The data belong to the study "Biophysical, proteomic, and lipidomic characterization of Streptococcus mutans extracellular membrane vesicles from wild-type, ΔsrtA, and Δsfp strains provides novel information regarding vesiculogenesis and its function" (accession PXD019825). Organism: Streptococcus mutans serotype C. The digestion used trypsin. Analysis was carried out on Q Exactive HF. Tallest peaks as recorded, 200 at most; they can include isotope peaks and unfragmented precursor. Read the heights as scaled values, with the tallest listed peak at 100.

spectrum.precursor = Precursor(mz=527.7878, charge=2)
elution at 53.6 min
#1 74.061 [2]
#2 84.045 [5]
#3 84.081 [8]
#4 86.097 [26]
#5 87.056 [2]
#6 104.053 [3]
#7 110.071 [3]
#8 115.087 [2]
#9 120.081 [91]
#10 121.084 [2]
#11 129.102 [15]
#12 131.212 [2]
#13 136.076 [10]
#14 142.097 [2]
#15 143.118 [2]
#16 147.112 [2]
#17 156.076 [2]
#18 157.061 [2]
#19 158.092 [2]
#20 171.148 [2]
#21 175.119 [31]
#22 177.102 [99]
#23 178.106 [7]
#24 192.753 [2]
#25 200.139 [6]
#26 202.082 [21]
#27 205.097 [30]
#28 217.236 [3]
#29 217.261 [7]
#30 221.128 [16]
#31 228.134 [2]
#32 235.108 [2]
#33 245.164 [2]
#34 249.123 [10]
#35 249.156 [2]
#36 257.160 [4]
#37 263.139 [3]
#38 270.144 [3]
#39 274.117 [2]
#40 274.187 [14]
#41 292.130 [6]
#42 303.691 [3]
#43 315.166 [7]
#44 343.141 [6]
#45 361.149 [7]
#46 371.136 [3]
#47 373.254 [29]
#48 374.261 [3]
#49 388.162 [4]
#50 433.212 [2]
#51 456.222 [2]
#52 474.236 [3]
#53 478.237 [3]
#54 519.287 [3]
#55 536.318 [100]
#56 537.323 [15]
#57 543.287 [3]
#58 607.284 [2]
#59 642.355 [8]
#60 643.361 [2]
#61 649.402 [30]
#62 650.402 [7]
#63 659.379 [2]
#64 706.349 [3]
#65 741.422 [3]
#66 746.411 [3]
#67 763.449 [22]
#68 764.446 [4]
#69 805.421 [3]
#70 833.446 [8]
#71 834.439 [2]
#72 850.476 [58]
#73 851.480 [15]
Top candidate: GFSNIYVVR (confident, 99%)
Chemical formula: C49H75N13O13; Calculated mass: 1053.5607 Da; Cleavages seen: 7 of 8; Protein: LTA synthase family protein (IGS65_004215, A0AAX1K4M8); Organism: Streptococcus mutans; Order not shown by the fragments: G1-F2
Peak identities: 536.318 (y4), 177.102 (a2), 120.081 (Imm-F), 850.476 (y7), 175.119 (y1), 205.097 (b2), 649.402 (y5), 373.254 (y3), 86.097 (Imm-L/I), 763.449 (y6), 202.082 (internal SN), 537.323 (y4 iso1), 851.480 (y7 iso1), 274.187 (y2), 136.076 (Imm-Y), 833.446 (y7-NH3), 315.166 (internal SNI), 178.106 (a2 iso1), 650.402 (y5 iso1), 200.139 (internal NI-CO), 292.130 (b3), 257.160 (y2-NH3), 764.446 (y6 iso1), 388.162 (b4-H2O), 374.261 (y3 iso1), 519.287 (y4-NH3), 746.411 (y6-NH3), 263.139 (internal YV), 87.056 (Imm-N), 121.084 (Imm-F iso1), 274.117 (b3-H2O), 228.134 (internal NI), 235.108 (internal FS), 158.092 (y1-NH3)